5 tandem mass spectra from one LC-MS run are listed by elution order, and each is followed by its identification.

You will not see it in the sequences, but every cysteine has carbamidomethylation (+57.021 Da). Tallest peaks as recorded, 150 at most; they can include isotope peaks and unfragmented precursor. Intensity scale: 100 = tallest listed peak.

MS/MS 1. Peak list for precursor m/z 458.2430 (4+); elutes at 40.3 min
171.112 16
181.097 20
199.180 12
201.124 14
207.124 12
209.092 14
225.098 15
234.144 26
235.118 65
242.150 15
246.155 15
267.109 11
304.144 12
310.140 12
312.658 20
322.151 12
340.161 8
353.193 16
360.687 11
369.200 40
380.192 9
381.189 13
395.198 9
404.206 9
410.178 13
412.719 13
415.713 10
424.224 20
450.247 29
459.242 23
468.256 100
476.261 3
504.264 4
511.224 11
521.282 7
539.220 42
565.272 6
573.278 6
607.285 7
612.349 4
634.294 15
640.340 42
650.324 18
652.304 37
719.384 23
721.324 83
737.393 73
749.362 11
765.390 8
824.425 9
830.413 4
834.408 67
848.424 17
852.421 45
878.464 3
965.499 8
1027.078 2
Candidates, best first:
  SGQHELSLIQPTAPHSK	very strong
Chemical formula: C79H128N24O26; Calculated mass: 1828.9432 Da; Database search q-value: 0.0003; Source protein: Alpha-2-macroglobulin (LOC106580921, A0A1S3NRT6); Species: Salmo salar; Residues whose order the peaks leave open: S1-H4, S7-L8, T12-A13, P14-H15, S16-K17
Interpreted peaks: 234.144: y2; 468.256: y4; 640.340: y6; 737.393: y7; 369.200: y7²⁺; 410.178: b4; 539.220: b5; 652.304: b6; 852.421: b8; 965.499: b9; 353.193: y3-H2O; 450.247: y4-H2O; 521.282: y5-H2O; 719.384: y7-H2O; 360.687: y7-NH3²⁺; 848.424: y8-NH3; 424.224: y8-H2O²⁺; 634.294: b6-H2O; 721.324: b7-H2O; 834.408: b8-H2O; 511.224: a5; 824.425: a8; 201.124: int LS; 207.124: int PH-CO; 225.098: int HS; 235.118: int PH; 242.150: int IQ; 267.109: int HE; 322.151: int PHS; 380.192: int HEL

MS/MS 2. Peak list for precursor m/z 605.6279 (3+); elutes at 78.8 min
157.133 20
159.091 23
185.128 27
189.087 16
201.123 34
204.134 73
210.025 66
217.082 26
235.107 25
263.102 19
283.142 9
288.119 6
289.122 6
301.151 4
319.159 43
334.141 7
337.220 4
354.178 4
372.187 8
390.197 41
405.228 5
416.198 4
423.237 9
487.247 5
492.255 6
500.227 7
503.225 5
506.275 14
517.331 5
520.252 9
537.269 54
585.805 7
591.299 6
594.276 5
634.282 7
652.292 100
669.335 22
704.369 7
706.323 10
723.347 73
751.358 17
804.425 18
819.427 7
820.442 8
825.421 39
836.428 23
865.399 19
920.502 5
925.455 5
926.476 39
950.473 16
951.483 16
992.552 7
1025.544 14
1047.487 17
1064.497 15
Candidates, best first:
  KFFNADINNVDFADGK	very strong
Chemical formula: C82H119N21O26; Calculated mass: 1813.8635 Da; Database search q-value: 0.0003; Source protein: Protein Z-dependent protease inhibitor (serpina10b, A0A1S3SPJ9); Species: Salmo salar; Residues whose order the peaks leave open: K1-F3, N4-D6, G15-K16
Interpreted peaks: 204.134: y2; 319.159: y3; 390.197: y4; 537.269: y5; 652.292: y6; 751.358: y7; 865.399: y8; 423.237: b3; 723.347: b6; 836.428: b7; 950.473: b8; 1064.497: b9; 301.151: y3-H2O; 372.187: y4-H2O; 634.282: y6-H2O; 405.228: b3-H2O; 520.252: b4-NH3; 591.299: b5-NH3; 706.323: b6-NH3; 1047.487: b9-NH3; 235.107: int DF-CO; 263.102: int DF; 334.141: int DFA; 951.483: b8 iso1

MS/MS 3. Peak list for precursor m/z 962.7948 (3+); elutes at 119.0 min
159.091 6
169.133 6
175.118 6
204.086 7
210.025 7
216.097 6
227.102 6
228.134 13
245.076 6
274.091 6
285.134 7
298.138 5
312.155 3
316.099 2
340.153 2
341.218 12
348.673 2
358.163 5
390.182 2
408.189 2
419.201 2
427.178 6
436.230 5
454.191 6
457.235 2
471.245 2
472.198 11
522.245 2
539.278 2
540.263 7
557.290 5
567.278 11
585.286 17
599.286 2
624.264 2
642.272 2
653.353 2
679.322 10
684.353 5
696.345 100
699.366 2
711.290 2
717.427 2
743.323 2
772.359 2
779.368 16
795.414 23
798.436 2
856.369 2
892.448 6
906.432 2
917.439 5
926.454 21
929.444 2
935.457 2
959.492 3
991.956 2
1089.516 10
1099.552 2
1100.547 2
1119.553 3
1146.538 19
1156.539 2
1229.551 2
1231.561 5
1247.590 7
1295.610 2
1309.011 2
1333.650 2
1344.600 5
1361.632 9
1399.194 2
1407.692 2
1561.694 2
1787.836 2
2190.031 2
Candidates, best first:
  EDINLIVSNTPEAENTGYMVPYFNR	very strong
Chemical formula: C127H192N32O43S; Calculated mass: 2885.3542 Da; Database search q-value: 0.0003; Source protein: Alpha-2-macroglobulin isoform X1 (LOC106612536, A0ABM3FAW8); Species: Salmo salar; Residues whose order the peaks leave open: E1-D2, I6-T10, P11-E12, A13-E14, F23-N24
Interpreted peaks: 175.118: y1; 436.230: y3; 599.286: y4; 696.345: y5; 348.673: y5²⁺; 795.414: y6; 926.454: y7; 1089.516: y8; 1146.538: y9; 1247.590: y10; 1361.632: y11; 1561.694: y13; 245.076: b2; 358.163: b3; 472.198: b4; 585.286: b5; 1099.552: b10; 419.201: y3-NH3; 679.322: y5-NH3; 1344.600: y11-NH3; 772.359: y13-H2O²⁺; 340.153: b3-H2O; 454.191: b4-H2O; 567.278: b5-H2O; 557.290: a5; 216.097: int NT; 227.102: int PE; 228.134: int IN; 298.138: int PEA; 341.218: int INL; 408.189: int PYF; 642.272: int PEAENT; 1100.547: b10 iso1

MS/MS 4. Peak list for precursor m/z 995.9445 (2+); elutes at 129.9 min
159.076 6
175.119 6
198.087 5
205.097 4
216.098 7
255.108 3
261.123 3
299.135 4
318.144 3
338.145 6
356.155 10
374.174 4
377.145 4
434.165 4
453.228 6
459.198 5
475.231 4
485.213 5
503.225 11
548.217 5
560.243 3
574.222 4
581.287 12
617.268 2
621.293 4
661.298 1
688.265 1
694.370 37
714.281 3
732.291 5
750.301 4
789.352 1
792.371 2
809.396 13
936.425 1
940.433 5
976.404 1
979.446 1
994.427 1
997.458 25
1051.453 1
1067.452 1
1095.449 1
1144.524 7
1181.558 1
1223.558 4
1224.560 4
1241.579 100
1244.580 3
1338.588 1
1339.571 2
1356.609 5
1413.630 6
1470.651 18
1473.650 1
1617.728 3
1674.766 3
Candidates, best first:
  TGGTGFGGDPFGMDLGAFMR	very strong
Chemical formula: C87H127N23O27S2; Calculated mass: 1989.8713 Da; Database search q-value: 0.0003; Source protein: Fibrinogen alpha chain isoform X1 (fga, A0A1S3SBW9); Species: Salmo salar; Residues whose order the peaks leave open: T1-G2, T4-G5, F11-G12, G16-A17, F18-M19
Interpreted peaks: 175.119: y1; 453.228: y3; 581.287: y5; 694.370: y6; 809.396: y7; 940.433: y8; 1144.524: y10; 1241.579: y11; 621.293: y11²⁺; 1356.609: y12; 1413.630: y13; 1470.651: y14; 1617.728: y15; 159.076: b2; 216.098: b3; 750.301: b9; 1051.453: b12; 792.371: y7-NH3; 979.446: y9-H2O; 1223.558: y11-H2O; 1224.560: y11-NH3; 1338.588: y12-H2O; 1339.571: y12-NH3; 198.087: b3-H2O; 299.135: b4-H2O; 356.155: b5-H2O; 503.225: b6-H2O; 560.243: b7-H2O; 617.268: b8-H2O; 732.291: b9-H2O; 205.097: int GF; 377.145: int FGGD; 548.217: int PFGMD; 661.298: int PFGMDL

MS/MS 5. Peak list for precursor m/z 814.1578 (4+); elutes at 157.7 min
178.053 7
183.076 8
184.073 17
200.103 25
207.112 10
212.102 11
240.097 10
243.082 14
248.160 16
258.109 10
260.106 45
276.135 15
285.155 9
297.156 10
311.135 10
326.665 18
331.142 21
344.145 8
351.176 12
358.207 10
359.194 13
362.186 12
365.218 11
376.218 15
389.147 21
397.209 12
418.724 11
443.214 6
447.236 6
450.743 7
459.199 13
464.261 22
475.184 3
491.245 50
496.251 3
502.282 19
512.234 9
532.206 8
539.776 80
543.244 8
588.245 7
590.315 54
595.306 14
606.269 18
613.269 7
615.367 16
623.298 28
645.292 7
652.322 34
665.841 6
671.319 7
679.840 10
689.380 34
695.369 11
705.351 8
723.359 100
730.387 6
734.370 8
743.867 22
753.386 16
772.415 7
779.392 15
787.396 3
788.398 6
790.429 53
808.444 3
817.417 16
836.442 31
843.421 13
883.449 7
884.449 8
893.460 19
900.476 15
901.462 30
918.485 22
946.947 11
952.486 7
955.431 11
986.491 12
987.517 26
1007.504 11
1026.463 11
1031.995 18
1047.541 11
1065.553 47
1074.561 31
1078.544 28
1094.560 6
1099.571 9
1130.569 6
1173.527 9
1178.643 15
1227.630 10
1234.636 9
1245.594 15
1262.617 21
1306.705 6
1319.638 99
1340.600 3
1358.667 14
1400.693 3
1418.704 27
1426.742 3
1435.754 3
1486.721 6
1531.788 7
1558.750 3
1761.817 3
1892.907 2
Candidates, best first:
  HGGVIMGAIGNAVGLMDDLVGGMSALSDLHAFK	strong
Chemical formula: C141H229N39O43S3; Calculated mass: 3252.6094 Da; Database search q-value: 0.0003; Source protein: Hemoglobin subunit alpha (HBA, C0H8L6); Species: Salmo salar; Residues whose order the peaks leave open: H1-V4, V13-G14, L15-L26, A31-K33
Interpreted peaks: 365.218: y3; 502.282: y4; 615.367: y5; 730.387: y6; 817.417: y7; 351.176: b4; 464.261: b5; 595.306: b6; 652.322: b7; 326.665: b7²⁺; 723.359: b8; 362.186: b8²⁺; 836.442: b9; 418.724: b9²⁺; 893.460: b10; 447.236: b10²⁺; 1007.504: b11; 1078.544: b12; 539.776: b12²⁺; 1234.636: b14; 1262.617: b27²⁺; 705.351: b8-H2O; 788.398: b17-H2O²⁺; 695.369: a8; 808.444: a9; 260.106: int MGA; 285.155: int IGN; 344.145: int DDL; 359.194: int SALS; 443.214: int DDLV; 475.184: int LMDD

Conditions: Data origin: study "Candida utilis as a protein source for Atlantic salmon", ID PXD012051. In terms of species, the sample is from Salmo salar. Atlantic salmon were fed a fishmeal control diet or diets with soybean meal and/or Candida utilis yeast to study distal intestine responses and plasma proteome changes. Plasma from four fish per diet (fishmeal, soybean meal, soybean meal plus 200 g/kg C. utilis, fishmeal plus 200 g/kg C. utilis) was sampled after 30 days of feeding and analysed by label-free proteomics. Sample details: material: blood plasma. Enzyme: trypsin. Data acquired on Q Exactive.